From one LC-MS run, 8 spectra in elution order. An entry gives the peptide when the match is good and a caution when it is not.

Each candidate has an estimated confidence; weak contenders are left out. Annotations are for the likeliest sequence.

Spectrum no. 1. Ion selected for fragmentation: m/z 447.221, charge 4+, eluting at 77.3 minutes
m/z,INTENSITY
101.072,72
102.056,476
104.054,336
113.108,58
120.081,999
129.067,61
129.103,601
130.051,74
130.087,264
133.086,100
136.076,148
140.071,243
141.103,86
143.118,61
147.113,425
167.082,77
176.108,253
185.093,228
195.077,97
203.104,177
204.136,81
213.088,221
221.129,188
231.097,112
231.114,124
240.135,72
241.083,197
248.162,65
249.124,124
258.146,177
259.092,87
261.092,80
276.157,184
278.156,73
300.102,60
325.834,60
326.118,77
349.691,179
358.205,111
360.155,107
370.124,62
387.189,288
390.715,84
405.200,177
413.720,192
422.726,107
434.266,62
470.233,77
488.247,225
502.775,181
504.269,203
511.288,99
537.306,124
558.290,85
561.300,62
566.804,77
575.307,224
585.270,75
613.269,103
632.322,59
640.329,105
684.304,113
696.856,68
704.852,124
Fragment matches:
m/z 147.11: y1
m/z 278.16: y2
m/z 390.72: y6++
m/z 511.29: y8++
m/z 640.33: y10++
m/z 704.85: y11++
m/z 470.23: y11+++
m/z 249.12: b2
m/z 129.10: y1-H2O
m/z 130.09: y1-NH3
m/z 502.78: y8-NH3++
m/z 566.80: y9-H2O++
m/z 231.11: b2-H2O
m/z 360.16: b3-H2O
m/z 221.13: a2
m/z 101.07: immonium Q
m/z 102.06: immonium E
m/z 104.05: immonium M
m/z 120.08: immonium F
Best candidate: FTEEEEQLSRKMMK
Est. probability: 0.99
Chemical formula: C75H124N20O26S2 | Intensity explained: 44% | Protein: Cocaine esterase (CES2, O00748) | Order not fixed by the main ion series: F1-T2, Q7-L8, S9-M12

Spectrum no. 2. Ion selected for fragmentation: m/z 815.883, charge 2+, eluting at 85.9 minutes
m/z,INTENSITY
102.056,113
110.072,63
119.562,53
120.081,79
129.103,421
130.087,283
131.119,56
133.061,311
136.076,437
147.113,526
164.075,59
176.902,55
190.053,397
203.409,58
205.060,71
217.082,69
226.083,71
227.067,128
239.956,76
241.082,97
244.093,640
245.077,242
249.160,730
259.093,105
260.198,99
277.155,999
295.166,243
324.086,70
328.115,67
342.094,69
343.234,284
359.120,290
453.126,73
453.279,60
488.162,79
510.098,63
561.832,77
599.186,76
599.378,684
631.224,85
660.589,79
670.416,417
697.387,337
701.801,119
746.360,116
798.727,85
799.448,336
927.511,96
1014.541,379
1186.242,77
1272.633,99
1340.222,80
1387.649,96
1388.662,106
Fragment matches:
m/z 147.11: y1
m/z 260.20: y2
m/z 599.38: y5
m/z 670.42: y6
m/z 799.45: y7
m/z 927.51: y8
m/z 1014.54: y9
m/z 1272.63: y11
m/z 1387.65: y12
m/z 244.09: b2
m/z 359.12: b3
m/z 488.16: b4
m/z 129.10: y1-H2O
m/z 130.09: y1-NH3
m/z 226.08: b2-H2O
m/z 227.07: b2-NH3
m/z 342.09: b3-NH3
m/z 599.19: b5-H2O
m/z 217.08: ES internal
m/z 241.08: EE-H2O internal
m/z 245.08: DE internal
m/z 259.09: EE internal
m/z 102.06: immonium E
m/z 1388.66: y12 13C
Best candidate: N(+0.98)QDEESQEAPELLK
Est. probability: 0.65
Not ruled out: NQ(+0.98)DEESQEAPELLK, probability 0.30
Same sequence; the site is what is uncertain.
Protein: ATP-binding cassette sub-family F member 1 (ABCF1, Q8NE71)

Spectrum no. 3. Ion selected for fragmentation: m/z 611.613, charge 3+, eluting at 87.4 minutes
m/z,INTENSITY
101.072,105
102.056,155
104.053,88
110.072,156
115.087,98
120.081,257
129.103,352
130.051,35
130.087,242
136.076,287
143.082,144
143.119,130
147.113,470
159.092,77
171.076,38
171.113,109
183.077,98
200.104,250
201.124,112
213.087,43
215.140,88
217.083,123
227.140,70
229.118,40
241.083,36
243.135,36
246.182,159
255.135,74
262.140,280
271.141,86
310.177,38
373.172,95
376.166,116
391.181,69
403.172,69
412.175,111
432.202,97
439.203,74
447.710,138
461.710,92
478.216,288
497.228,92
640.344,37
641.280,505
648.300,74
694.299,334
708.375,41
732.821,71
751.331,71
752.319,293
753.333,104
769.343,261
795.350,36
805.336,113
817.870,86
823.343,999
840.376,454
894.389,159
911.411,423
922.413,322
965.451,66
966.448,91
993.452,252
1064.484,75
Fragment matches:
m/z 147.11: y1
m/z 262.14: y2
m/z 391.18: y3
m/z 478.22: y4
m/z 641.28: y5
m/z 769.34: y6
m/z 840.38: y7
m/z 911.41: y8
m/z 432.20: b4
m/z 694.30: b6
m/z 823.34: b7
m/z 412.18: b7++
m/z 922.41: b8
m/z 461.71: b8++
m/z 993.45: b9
m/z 497.23: b9++
m/z 1064.48: b10
m/z 129.10: y1-H2O
m/z 130.09: y1-NH3
m/z 373.17: y3-H2O
m/z 751.33: y6-H2O
m/z 752.32: y6-NH3
m/z 376.17: y6-H2O++
m/z 894.39: y8-NH3
m/z 805.34: b7-H2O
m/z 403.17: b7-H2O++
m/z 795.35: a7
m/z 965.45: a9
m/z 115.09: AA-CO internal
m/z 143.08: AA internal
m/z 143.12: VA-CO internal
m/z 171.11: VA internal
m/z 200.10: AQ internal
m/z 201.12: EV-CO internal
m/z 217.08: SE internal
m/z 229.12: EV internal
m/z 271.14: AAQ internal
m/z 101.07: immonium Q
m/z 102.06: immonium E
m/z 104.05: immonium M
m/z 120.08: immonium F
m/z 136.08: immonium Y
Best candidate: SGMRFN(+0.98)EVAAQYSEDK
Est. probability: 0.99
Chemical formula: C77H117N21O29S | Intensity explained: 84% | Protein: Peptidyl-prolyl cis-trans isomerase NIMA-interacting 4 (PIN4, Q9Y237) | Order not fixed by the main ion series: S1-R4, F5-N6

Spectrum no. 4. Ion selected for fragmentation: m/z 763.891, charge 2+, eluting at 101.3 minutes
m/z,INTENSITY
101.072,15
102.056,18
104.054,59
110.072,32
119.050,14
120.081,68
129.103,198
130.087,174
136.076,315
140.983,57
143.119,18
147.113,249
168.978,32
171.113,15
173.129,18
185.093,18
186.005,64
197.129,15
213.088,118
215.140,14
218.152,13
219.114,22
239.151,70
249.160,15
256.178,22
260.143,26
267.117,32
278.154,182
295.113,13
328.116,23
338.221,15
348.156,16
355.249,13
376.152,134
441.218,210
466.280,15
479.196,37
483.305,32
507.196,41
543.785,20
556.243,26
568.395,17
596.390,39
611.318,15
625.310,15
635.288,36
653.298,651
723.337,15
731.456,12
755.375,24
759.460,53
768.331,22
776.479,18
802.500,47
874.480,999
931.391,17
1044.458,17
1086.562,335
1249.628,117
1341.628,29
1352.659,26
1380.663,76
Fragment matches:
m/z 147.11: y1
m/z 278.15: y2
m/z 441.22: y3
m/z 556.24: y4
m/z 653.30: y5
m/z 768.33: y6
m/z 931.39: y7
m/z 256.18: b2
m/z 355.25: b3
m/z 483.31: b4
m/z 596.39: b5
m/z 759.46: b6
m/z 874.48: b7
m/z 1086.56: b9
m/z 543.79: b9++
m/z 1249.63: b10
m/z 625.31: b10++
m/z 1380.66: b11
m/z 129.10: y1-H2O
m/z 130.09: y1-NH3
m/z 260.14: y2-H2O
m/z 635.29: y5-H2O
m/z 376.15: y6-NH3++
m/z 239.15: b2-NH3
m/z 338.22: b3-NH3
m/z 466.28: b4-NH3
m/z 568.40: a5
m/z 731.46: a6
m/z 755.38: p-NH3++
m/z 185.09: DP-CO internal
m/z 213.09: DP internal
m/z 267.12: YM-CO internal
m/z 295.11: YM internal
m/z 328.12: DPD internal
m/z 507.20: PDYM internal
m/z 101.07: immonium Q
m/z 104.05: immonium M
m/z 136.08: immonium Y
Best candidate: VRVQLYDPDYMK
Est. probability: 0.99
Chemical formula: C69H107N17O20S | Intensity explained: 87% | Order not fixed by the main ion series: V1-R2

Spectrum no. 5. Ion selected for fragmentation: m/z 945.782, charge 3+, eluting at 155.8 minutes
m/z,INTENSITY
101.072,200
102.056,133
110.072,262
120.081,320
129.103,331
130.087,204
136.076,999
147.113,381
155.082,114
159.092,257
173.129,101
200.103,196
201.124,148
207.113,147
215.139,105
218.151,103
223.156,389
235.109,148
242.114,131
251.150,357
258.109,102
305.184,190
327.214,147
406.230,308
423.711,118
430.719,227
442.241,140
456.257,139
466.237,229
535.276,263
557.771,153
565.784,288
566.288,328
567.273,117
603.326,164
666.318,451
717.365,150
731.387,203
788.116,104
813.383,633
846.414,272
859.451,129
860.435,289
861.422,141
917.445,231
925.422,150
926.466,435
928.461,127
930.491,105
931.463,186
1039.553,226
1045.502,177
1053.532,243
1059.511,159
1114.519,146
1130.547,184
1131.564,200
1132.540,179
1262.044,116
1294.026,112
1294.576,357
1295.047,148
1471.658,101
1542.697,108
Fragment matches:
m/z 147.11: y1
m/z 218.15: y2
m/z 305.18: y3
m/z 406.23: y4
m/z 535.28: y5
m/z 666.32: y6
m/z 813.38: y7
m/z 926.47: y8
m/z 1039.55: y9
m/z 1471.66: y13
m/z 1542.70: y14
m/z 327.21: b3
m/z 456.26: b4
m/z 603.33: b5
m/z 731.39: b6
m/z 860.44: b7
m/z 430.72: b7++
m/z 931.46: b8
m/z 466.24: b8++
m/z 1059.51: b9
m/z 1130.55: b10
m/z 565.78: b10++
m/z 129.10: y1-H2O
m/z 130.09: y1-NH3
m/z 201.12: y2-NH3
m/z 200.10: AQ internal
m/z 207.11: AY-CO internal
m/z 235.11: AY internal
m/z 258.11: QE internal
m/z 101.07: immonium Q
m/z 102.06: immonium E
m/z 120.08: immonium F
m/z 136.08: immonium Y
m/z 566.29: b10++ 13C
Best candidate: RAVEFQEAQAYADDN(+0.98)SLLFMETSAK
Est. probability: 0.99
Chemical formula: C123H187N31O44S | Intensity explained: 62% | Protein: Ras-related protein Rab-5C (RAB5C, P51148) | Order not fixed by the main ion series: R1-V3, D13-S16

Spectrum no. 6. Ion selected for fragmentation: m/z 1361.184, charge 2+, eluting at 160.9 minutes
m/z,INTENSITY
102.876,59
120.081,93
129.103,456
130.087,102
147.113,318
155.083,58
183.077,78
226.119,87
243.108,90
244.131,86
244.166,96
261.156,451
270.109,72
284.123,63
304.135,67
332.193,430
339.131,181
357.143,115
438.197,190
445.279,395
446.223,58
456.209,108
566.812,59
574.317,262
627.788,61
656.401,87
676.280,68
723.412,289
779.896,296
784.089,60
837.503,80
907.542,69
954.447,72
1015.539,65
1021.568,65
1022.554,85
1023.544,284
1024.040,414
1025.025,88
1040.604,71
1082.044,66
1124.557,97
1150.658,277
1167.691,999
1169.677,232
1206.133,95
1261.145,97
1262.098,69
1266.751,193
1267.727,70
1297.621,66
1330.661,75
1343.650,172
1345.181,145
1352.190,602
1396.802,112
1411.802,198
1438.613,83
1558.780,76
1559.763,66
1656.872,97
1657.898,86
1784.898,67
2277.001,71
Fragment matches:
m/z 147.11: y1
m/z 261.16: y2
m/z 332.19: y3
m/z 445.28: y4
m/z 574.32: y5
m/z 1167.69: y10
m/z 1266.75: y11
m/z 1023.54: y17++
m/z 1124.56: y19++
m/z 1261.15: y22++
m/z 676.28: b7
m/z 129.10: y1-H2O
m/z 130.09: y1-NH3
m/z 244.13: y2-NH3
m/z 1150.66: y10-NH3
m/z 183.08: b2-H2O
m/z 270.11: b3-H2O
m/z 357.14: b4-H2O
m/z 456.21: b5-H2O
m/z 1352.19: p-H2O++
m/z 243.11: NQ internal
m/z 723.41: PNRIIE internal
m/z 120.08: immonium F
m/z 1024.04: y17++ 13C
Best candidate: EASSVSDFNQNFEVPNRIIEIANK
Est. probability: 0.90
Chemical formula: C118H185N33O41 | Intensity explained: 62% | Protein: Myeloid cell nuclear differentiation antigen (MNDA, P41218) | Order not fixed by the main ion series: E1-A2, S3-V5, S6-D7, F8-E13, P15-I19

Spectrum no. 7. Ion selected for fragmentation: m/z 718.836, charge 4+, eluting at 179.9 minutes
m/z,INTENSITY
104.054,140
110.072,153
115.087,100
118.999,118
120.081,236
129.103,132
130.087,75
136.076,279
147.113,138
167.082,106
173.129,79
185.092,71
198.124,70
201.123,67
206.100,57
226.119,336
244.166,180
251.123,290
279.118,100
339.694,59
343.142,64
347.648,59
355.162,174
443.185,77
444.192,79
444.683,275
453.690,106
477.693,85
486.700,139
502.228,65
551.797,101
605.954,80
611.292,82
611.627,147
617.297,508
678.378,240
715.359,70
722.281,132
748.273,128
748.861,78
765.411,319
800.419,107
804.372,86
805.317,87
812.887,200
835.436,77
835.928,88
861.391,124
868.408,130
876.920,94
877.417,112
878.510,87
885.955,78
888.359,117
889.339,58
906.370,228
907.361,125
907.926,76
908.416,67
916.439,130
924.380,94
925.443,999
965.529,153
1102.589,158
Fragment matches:
m/z 147.11: y1
m/z 678.38: y5
m/z 339.69: y5++
m/z 765.41: y6
m/z 965.53: y8
m/z 1102.59: y9
m/z 551.80: y9++
m/z 812.89: y13++
m/z 876.92: y14++
m/z 925.44: y15++
m/z 617.30: y15+++
m/z 343.14: b3
m/z 444.19: b4
m/z 722.28: b6
m/z 924.38: b8
m/z 129.10: y1-H2O
m/z 130.09: y1-NH3
m/z 804.37: y13-NH3++
m/z 868.41: y14-NH3++
m/z 916.44: y15-H2O++
m/z 805.32: b7-H2O
m/z 906.37: b8-H2O
m/z 907.36: b8-NH3
m/z 167.08: SP-H2O internal
m/z 173.13: TV-CO internal
m/z 185.09: SP internal
m/z 198.12: PQ-CO internal
m/z 201.12: TV internal
m/z 226.12: PQ internal
m/z 251.12: FM-CO internal
m/z 279.12: FM internal
m/z 355.16: PQE internal
m/z 502.23: PQEF internal
m/z 104.05: immonium M
m/z 110.07: immonium H
m/z 120.08: immonium F
m/z 136.08: immonium Y
m/z 877.42: y14++ 13C
Best candidate: NPMTN(+0.98)YTTVPQEFMDHSISPFMRK
Est. probability: 0.75
Not ruled out: N(+0.98)PMTNYTTVPQEFMDHSISPFMRK, probability 0.20
Same sequence; the site is what is uncertain.
Protein: Sulfotransferase 1A1 (SULT1A1, P50225)

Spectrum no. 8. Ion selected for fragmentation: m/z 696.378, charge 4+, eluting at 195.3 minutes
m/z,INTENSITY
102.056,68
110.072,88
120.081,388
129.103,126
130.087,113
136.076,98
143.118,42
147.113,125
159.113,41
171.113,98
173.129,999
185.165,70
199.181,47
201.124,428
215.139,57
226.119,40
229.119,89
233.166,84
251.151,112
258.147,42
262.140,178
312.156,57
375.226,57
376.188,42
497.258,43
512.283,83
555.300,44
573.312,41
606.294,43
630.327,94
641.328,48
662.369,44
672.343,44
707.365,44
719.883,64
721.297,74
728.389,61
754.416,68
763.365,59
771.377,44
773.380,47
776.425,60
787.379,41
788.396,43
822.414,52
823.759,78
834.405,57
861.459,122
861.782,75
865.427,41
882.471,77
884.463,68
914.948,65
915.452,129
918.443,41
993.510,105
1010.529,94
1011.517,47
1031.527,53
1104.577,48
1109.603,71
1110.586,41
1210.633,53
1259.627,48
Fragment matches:
m/z 147.11: y1
m/z 262.14: y2
m/z 375.23: y3
m/z 512.28: y4
m/z 641.33: y5
m/z 754.42: y6
m/z 882.47: y7
m/z 1010.53: y8
m/z 1109.60: y9
m/z 555.30: y9++
m/z 662.37: y11++
m/z 719.88: y12++
m/z 776.43: y13++
m/z 823.76: y21+++
m/z 861.46: y22+++
m/z 201.12: b2
m/z 129.10: y1-H2O
m/z 130.09: y1-NH3
m/z 993.51: y8-NH3
m/z 497.26: y8-NH3++
m/z 173.13: a2
m/z 143.12: IG-CO internal
m/z 171.11: IG internal
m/z 215.14: LT internal
m/z 229.12: LD internal
m/z 251.15: HL internal
m/z 376.19: FLD internal
m/z 102.06: immonium E
m/z 110.07: immonium H
m/z 120.08: immonium F
Best candidate: SLIGVRNENTFLDLTVQQIEHLN(+0.98)K
Est. probability: 0.99
Chemical formula: C122H200N34O40 | Intensity explained: 68% | Protein: UTP--glucose-1-phosphate uridylyltransferase (UGP2, Q16851) | Order not fixed by the main ion series: S1-L2, G4-F11, L14-T15

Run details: Sampled organism(s): Homo sapiens. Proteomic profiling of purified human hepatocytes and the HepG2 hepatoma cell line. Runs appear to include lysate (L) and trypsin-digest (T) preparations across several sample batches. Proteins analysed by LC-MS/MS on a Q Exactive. Sample conditions: method: Q Exactive, LC-MS/MS. Protein cleavage by trypsin. How were the ions fragmented? By HCD.